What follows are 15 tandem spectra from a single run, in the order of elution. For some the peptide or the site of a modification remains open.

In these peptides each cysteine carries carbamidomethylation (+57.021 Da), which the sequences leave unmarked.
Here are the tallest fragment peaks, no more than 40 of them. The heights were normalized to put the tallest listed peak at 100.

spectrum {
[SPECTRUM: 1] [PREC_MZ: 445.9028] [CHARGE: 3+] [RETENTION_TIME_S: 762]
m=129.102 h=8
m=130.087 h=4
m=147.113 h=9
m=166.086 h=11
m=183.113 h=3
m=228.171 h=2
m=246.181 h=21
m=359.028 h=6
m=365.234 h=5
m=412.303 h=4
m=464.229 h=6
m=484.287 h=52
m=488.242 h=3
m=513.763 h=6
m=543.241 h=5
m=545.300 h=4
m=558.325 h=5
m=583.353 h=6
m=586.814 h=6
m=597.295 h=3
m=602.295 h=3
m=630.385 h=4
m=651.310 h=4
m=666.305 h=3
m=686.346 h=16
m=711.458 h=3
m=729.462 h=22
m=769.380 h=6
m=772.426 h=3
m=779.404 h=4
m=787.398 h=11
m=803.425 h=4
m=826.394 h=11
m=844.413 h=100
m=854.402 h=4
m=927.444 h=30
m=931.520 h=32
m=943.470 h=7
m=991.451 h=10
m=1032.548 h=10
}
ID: VM(ox)GTSDVRLDVK (very strong)
Calculated mass: 1334.6864 Da | Bonds covered: 5 of 11 | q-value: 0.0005 | Observed mass: 1334.687 Da
Fragment matches: [(129.102, "y1-H2O"), (130.087, "y1-NH3"), (147.113, "y1"), (183.113, "b2-CH4SO"), (228.171, "y2-H2O"), (246.181, "y2"), (365.234, "y6(2+)"), (484.287, "internal DVRL"), (543.241, "b6-CH4SO"), (545.300, "y10(2+)"), (729.462, "y6"), (931.520, "y8")]

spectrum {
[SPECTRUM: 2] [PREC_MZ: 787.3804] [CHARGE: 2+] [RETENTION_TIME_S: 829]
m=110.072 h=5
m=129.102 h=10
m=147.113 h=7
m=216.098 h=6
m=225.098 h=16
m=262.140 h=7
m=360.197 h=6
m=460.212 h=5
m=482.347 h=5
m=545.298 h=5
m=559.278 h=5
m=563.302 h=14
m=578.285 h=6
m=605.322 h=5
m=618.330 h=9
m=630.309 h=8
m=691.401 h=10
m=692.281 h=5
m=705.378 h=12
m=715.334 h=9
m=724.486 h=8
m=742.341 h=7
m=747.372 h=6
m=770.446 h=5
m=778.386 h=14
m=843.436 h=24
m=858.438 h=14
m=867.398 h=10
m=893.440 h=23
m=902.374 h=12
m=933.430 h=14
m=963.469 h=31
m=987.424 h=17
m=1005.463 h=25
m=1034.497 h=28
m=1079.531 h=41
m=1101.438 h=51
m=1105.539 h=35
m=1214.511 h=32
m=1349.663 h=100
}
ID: HSPFAAEESEGSVVK (strong)
Calculated mass: 1572.7420 Da | Bonds covered: 6 of 14 | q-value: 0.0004 | Observed mass: 1572.746 Da
Fragment matches: [(110.072, "imm H"), (129.102, "y1-H2O"), (147.113, "y1"), (225.098, "b2"), (705.378, "y7"), (963.469, "y9"), (1034.497, "y10"), (1105.539, "y11"), (1349.663, "y13")]

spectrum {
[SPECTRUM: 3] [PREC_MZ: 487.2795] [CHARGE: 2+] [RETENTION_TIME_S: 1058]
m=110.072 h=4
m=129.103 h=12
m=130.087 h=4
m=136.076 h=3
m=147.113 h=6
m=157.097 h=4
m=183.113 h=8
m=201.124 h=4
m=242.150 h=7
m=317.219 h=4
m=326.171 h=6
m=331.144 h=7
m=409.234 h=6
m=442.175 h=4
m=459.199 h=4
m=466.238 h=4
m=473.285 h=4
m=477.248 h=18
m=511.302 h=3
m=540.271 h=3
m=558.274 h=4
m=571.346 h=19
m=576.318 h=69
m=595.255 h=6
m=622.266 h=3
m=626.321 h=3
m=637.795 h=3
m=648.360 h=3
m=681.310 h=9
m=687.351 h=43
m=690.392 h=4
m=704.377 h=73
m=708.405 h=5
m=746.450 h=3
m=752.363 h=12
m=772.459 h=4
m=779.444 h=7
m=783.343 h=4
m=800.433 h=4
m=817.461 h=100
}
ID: GVLQVCAVK (very strong)
Calculated mass: 972.5426 Da | Bonds covered: 6 of 8 | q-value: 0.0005 | Observed mass: 972.544 Da
Fragment matches: [(129.103, "a2"), (130.087, "y1-NH3"), (147.113, "y1"), (157.097, "b2"), (242.150, "internal LQ"), (317.219, "y3"), (331.144, "internal VCA"), (409.234, "y7(2+)"), (459.199, "internal QVCA"), (477.248, "y4"), (576.318, "y5"), (687.351, "y6-NH3"), (704.377, "y6"), (800.433, "y7-NH3"), (817.461, "y7")]

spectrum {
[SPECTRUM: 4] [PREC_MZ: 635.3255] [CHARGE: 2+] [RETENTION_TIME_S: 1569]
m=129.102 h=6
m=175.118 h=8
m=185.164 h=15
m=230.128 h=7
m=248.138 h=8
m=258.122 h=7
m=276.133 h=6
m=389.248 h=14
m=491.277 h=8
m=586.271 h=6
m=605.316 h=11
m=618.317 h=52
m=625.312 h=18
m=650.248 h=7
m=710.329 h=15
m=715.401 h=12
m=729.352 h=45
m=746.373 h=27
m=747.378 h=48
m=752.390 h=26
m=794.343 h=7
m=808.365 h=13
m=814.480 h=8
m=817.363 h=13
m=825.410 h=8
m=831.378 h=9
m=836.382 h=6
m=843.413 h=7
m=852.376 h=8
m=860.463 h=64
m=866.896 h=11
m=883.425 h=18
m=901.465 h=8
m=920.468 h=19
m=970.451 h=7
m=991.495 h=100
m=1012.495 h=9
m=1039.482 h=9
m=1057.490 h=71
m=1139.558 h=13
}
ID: VISSMFNTVSGK (very strong)
Calculated mass: 1268.6435 Da | Bonds covered: 6 of 11 | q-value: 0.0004 | Observed mass: 1268.636 Da
Fragment matches: [(129.102, "y1-H2O"), (185.164, "a2"), (491.277, "y5"), (605.316, "y6"), (752.390, "y7"), (883.425, "y8"), (970.451, "y9"), (1039.482, "y10-H2O"), (1057.490, "y10")]

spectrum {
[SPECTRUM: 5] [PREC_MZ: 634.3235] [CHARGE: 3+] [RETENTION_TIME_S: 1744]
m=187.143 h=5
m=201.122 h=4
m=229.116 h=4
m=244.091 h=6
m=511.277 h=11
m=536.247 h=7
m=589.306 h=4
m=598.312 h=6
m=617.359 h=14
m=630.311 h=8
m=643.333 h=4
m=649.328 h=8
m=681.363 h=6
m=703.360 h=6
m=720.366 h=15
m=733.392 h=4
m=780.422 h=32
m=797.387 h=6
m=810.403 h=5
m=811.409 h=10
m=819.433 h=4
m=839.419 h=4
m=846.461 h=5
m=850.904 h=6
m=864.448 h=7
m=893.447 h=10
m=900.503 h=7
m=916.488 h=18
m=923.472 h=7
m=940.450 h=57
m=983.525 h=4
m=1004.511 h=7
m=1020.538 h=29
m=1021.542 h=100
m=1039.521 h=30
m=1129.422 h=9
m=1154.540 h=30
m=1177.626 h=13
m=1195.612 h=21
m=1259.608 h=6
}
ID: VQTTVNNLDPVALGTCAK (strong)
Calculated mass: 1899.9724 Da | Bonds covered: 6 of 17 | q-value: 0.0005 | Observed mass: 1899.949 Da
Fragment matches: [(201.122, "y2-NH3"), (511.277, "b5-H2O"), (536.247, "y5"), (643.333, "b6"), (649.328, "y6"), (720.366, "y7"), (819.433, "y8"), (916.488, "y9")]

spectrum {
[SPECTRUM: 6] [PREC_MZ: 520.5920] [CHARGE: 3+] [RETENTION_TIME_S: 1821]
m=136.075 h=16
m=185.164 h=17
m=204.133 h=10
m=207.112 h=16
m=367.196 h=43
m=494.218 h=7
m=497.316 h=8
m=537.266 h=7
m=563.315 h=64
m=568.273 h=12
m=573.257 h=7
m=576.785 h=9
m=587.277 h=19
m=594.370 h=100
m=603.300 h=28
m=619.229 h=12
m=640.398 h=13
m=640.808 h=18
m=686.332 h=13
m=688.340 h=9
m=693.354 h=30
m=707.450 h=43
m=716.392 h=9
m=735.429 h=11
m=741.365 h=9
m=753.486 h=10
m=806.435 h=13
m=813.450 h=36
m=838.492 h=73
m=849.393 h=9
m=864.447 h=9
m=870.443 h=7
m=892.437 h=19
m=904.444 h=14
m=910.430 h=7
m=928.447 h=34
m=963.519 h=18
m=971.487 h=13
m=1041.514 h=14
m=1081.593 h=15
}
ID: AYDEGWMIPRPPK (strong)
Calculated mass: 1558.7602 Da | Bonds covered: 5 of 12 | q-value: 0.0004 | Observed mass: 1558.754 Da
Fragment matches: [(136.075, "imm Y"), (207.112, "a2"), (497.316, "y4"), (594.370, "y5"), (707.450, "y6"), (838.492, "y7"), (1081.593, "y9")]

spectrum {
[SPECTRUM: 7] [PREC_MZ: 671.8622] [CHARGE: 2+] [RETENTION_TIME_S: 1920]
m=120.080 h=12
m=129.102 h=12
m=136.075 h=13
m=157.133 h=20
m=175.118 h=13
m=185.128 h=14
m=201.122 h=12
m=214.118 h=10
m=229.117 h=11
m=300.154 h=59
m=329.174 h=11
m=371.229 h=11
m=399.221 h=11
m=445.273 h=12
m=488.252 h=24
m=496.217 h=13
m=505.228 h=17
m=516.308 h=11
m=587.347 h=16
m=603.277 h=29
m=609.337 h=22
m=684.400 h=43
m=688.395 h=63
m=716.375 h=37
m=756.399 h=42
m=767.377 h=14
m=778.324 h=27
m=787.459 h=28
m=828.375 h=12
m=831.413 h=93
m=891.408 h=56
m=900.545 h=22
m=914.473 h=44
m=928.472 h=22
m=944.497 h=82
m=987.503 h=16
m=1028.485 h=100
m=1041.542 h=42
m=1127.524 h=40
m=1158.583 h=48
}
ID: AIDVIDEAAAQVK (very strong)
Calculated mass: 1341.7140 Da | Bonds covered: 7 of 12 | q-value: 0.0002 | Observed mass: 1341.710 Da
Fragment matches: [(129.102, "y1-H2O"), (157.133, "a2"), (185.128, "b2"), (214.118, "internal AAA"), (300.154, "b3"), (371.229, "a4"), (399.221, "b4"), (445.273, "y4"), (516.308, "y5"), (587.347, "y6"), (831.413, "y8"), (944.497, "y9"), (1158.583, "y11")]

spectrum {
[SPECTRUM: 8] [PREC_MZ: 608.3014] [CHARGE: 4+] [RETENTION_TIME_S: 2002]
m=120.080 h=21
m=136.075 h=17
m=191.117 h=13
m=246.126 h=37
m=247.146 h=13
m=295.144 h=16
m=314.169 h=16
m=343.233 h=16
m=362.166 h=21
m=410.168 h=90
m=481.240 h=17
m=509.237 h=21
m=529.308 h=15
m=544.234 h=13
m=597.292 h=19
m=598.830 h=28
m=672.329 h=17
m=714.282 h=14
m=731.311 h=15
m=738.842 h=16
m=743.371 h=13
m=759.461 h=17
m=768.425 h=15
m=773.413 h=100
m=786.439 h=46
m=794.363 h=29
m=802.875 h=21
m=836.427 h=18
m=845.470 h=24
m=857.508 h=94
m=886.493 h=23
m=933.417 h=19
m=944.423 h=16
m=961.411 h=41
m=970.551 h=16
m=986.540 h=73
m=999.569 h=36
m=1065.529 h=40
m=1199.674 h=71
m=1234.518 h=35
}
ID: CLNYTNHTVMPEALEKWPVK (weak)
Observed mass: 2429.176 Da
Fragment matches: [(136.075, "imm Y"), (246.126, "a2"), (343.233, "y3"), (529.308, "y4"), (598.830, "y10(2+)"), (768.425, "y6-H2O"), (786.439, "y6"), (970.551, "y8"), (1234.518, "b10")]

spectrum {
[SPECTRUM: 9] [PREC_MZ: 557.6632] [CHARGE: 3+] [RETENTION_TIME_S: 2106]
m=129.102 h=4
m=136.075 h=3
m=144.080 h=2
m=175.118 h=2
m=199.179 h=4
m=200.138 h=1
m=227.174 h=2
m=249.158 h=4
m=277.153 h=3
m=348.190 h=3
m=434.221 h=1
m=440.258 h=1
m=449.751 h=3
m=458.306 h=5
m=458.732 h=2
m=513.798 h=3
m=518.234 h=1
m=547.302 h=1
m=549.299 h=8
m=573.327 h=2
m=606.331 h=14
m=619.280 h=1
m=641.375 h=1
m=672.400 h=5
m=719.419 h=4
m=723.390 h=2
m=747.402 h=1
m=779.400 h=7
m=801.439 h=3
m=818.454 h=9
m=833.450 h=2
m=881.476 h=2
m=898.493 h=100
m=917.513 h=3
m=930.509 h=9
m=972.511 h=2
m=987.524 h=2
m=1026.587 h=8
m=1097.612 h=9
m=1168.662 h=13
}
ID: LLYIAAKPEVDLAVR (very strong)
Calculated mass: 1669.9767 Da | Bonds covered: 10 of 14 | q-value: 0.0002 | Observed mass: 1669.968 Da
Fragment matches: [(136.075, "imm Y"), (175.118, "y1"), (199.179, "a2"), (200.138, "internal AK"), (227.174, "b2"), (249.158, "internal LY-CO"), (277.153, "internal LY"), (348.190, "internal YIA"), (449.751, "y8(2+)"), (458.306, "y4"), (513.798, "y9(2+)"), (573.327, "y5"), (641.375, "y12(2+)"), (672.400, "y6"), (801.439, "y7"), (898.493, "y8"), (1026.587, "y9"), (1168.662, "y11")]
Another precursor seems to contribute: QGPNLGGLFGR (2+, m/z 558.30): y6 606.331, y7 719.419, y9 930.509, y10 987.524

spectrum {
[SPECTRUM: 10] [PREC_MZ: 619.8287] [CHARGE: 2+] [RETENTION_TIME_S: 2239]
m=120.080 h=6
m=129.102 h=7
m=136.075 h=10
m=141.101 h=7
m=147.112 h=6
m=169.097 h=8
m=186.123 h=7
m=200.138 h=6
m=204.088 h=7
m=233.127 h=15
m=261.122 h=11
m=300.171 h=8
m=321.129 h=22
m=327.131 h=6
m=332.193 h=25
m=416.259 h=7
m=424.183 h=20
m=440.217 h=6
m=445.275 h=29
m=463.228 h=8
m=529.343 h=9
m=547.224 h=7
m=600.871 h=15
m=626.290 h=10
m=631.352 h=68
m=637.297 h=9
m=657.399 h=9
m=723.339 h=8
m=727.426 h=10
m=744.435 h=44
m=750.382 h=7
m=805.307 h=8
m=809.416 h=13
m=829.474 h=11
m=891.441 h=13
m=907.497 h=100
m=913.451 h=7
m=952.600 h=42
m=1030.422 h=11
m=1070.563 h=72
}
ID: APYYIWIGQK (very strong)
Calculated mass: 1237.6495 Da | Bonds covered: 7 of 9 | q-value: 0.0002 | Observed mass: 1237.643 Da
Fragment matches: [(129.102, "y1-H2O"), (136.075, "imm Y"), (141.101, "a2"), (147.112, "y1"), (169.097, "b2"), (233.127, "internal PY-CO"), (261.122, "internal PY"), (300.171, "internal IW"), (327.131, "internal YY"), (332.193, "y3"), (424.183, "internal PYY"), (440.217, "internal YYI"), (445.275, "y4"), (463.228, "internal YIW"), (626.290, "internal YYIW"), (631.352, "y5"), (744.435, "y6"), (907.497, "y7"), (1070.563, "y8")]

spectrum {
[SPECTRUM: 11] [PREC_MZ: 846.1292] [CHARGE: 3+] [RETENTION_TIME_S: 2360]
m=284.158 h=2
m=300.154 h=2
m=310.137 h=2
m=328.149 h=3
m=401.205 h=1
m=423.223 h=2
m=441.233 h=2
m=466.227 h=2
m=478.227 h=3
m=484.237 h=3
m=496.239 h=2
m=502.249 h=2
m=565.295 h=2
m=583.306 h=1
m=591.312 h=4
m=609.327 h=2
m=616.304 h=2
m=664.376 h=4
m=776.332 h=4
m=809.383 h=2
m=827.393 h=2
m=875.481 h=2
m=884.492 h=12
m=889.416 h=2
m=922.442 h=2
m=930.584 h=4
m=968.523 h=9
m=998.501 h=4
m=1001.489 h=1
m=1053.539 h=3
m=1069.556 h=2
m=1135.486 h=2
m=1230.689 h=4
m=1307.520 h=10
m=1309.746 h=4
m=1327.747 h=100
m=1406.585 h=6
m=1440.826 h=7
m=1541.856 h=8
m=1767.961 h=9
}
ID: TTVAEVPAPETIPNADQTLSLIKK (strong)
Calculated mass: 2535.3796 Da | Bonds covered: 8 of 23 | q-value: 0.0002 | Observed mass: 2535.366 Da
Fragment matches: [(284.158, "b3-H2O"), (300.154, "internal VAE"), (310.137, "internal PET-H2O"), (328.149, "internal PET"), (441.233, "internal PETI"), (484.237, "b5-H2O"), (496.239, "internal PAPET"), (502.249, "b5"), (583.306, "b6-H2O"), (664.376, "y12(2+)"), (875.481, "y16-H2O(2+)"), (884.492, "y16(2+)"), (930.584, "y8"), (968.523, "y18(2+)"), (1230.689, "y11"), (1309.746, "y12-H2O"), (1327.747, "y12"), (1440.826, "y13"), (1541.856, "y14"), (1767.961, "y16")]

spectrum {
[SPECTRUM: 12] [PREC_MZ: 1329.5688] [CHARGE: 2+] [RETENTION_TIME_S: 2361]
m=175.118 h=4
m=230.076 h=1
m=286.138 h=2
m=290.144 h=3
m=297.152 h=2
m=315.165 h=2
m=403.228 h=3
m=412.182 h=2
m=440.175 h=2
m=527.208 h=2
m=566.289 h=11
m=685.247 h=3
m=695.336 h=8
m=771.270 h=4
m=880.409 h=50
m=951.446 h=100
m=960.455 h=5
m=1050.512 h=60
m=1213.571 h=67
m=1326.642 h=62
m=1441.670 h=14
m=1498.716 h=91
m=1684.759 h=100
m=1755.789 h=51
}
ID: GDGLDSNEDAGEGDLYVAGQEYLDR (very strong)
Calculated mass: 2657.1365 Da | Bonds covered: 15 of 24 | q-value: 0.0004 | Observed mass: 2657.123 Da
Fragment matches: [(175.118, "y1"), (230.076, "b3"), (286.138, "internal DGL"), (290.144, "y2"), (403.228, "y3"), (440.175, "b5-H2O"), (527.208, "b6-H2O"), (566.289, "y4"), (695.336, "y5"), (771.270, "b8-NH3"), (880.409, "y7"), (951.446, "y8"), (1050.512, "y9"), (1213.571, "y10"), (1326.642, "y11"), (1441.670, "y12"), (1498.716, "y13"), (1684.759, "y15"), (1755.789, "y16")]

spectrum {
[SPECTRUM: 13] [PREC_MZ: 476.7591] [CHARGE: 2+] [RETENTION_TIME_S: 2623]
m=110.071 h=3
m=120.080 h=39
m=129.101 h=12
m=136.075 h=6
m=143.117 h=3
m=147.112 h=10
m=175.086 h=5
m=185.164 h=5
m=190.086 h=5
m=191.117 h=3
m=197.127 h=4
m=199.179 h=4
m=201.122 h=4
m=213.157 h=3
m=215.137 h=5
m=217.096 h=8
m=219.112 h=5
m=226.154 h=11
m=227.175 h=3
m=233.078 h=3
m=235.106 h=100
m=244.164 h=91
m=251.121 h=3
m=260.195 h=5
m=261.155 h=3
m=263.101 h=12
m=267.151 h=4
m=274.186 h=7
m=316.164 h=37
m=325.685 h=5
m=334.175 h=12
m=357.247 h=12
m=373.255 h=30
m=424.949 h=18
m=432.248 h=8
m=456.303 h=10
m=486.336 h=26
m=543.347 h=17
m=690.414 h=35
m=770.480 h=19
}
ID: DFFSVIPK (very strong)
Calculated mass: 951.5066 Da | Bonds covered: 5 of 7 | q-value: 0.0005 | Observed mass: 951.504 Da
Fragment matches: [(120.080, "imm F"), (129.101, "y1-H2O"), (147.112, "y1"), (185.164, "internal VI-CO"), (213.157, "internal VI"), (226.154, "y2-H2O"), (235.106, "a2"), (244.164, "y2"), (263.101, "b2"), (316.164, "internal FSV-H2O"), (334.175, "internal FSV"), (357.247, "y3"), (543.347, "y5"), (690.414, "y6")]

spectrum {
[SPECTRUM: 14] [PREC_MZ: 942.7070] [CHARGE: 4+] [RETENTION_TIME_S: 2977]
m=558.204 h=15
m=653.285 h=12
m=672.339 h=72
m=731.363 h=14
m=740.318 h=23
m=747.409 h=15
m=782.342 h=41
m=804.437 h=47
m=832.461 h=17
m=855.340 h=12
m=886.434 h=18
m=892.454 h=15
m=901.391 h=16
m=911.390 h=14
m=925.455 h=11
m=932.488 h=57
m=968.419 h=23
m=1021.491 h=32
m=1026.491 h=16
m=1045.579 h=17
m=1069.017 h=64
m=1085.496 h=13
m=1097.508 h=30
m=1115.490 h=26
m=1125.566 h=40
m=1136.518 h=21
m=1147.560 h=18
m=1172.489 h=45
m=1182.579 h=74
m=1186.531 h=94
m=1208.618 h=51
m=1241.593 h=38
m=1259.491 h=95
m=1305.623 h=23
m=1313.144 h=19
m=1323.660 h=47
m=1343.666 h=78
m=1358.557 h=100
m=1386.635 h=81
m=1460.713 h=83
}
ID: ETDETITEPQFINLSYVQAQHDYLQGNYPVVR (strong)
Calculated mass: 3766.8115 Da | Bonds covered: 9 of 31 | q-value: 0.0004 | Observed mass: 3766.799 Da
Fragment matches: [(558.204, "b5-H2O"), (747.409, "y6"), (804.437, "y7"), (932.488, "y8"), (1045.579, "y9"), (1069.017, "y18(2+)"), (1125.566, "y19(2+)"), (1182.579, "y20(2+)"), (1323.660, "y11"), (1386.635, "b12-H2O"), (1460.713, "y12")]

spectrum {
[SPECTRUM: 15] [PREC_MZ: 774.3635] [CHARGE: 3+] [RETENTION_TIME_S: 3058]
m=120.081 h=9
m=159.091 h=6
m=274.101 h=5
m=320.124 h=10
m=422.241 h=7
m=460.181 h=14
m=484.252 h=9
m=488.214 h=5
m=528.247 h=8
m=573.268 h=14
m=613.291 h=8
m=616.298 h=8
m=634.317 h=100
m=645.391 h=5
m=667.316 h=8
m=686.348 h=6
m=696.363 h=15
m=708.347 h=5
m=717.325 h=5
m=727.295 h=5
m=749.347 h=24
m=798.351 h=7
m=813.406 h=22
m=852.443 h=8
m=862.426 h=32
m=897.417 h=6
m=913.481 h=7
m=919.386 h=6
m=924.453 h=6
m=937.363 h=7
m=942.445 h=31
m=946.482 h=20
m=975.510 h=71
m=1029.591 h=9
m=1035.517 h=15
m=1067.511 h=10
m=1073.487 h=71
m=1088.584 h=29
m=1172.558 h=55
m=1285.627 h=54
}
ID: DGFVM(ox)GEGAGVLVMESLEHAEK (strong)
Calculated mass: 2320.0715 Da | Bonds covered: 9 of 21 | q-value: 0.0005 | Observed mass: 2320.069 Da
Fragment matches: [(120.081, "imm F"), (320.124, "b3"), (484.252, "y4"), (528.247, "y9-H2O(2+)"), (613.291, "y5"), (634.317, "y11-H2O(2+)"), (813.406, "y7"), (937.363, "b10"), (942.445, "y8"), (1073.487, "y9"), (1172.558, "y10"), (1285.627, "y11")]

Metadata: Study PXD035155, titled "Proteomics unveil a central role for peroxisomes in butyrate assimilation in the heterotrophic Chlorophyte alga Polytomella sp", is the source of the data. Sample: Polytomella sp. SAG 198.80. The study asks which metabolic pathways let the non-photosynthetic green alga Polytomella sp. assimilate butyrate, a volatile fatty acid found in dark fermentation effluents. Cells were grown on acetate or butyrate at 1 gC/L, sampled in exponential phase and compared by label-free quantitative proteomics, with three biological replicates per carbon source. Sample conditions: strain: SAG 198.80; material: cells; medium: HAP medium with acetate (1 gC/L); time: exponential growth phase. Peptides were produced with trypsin as the protease. Instrument: Q Exactive HF.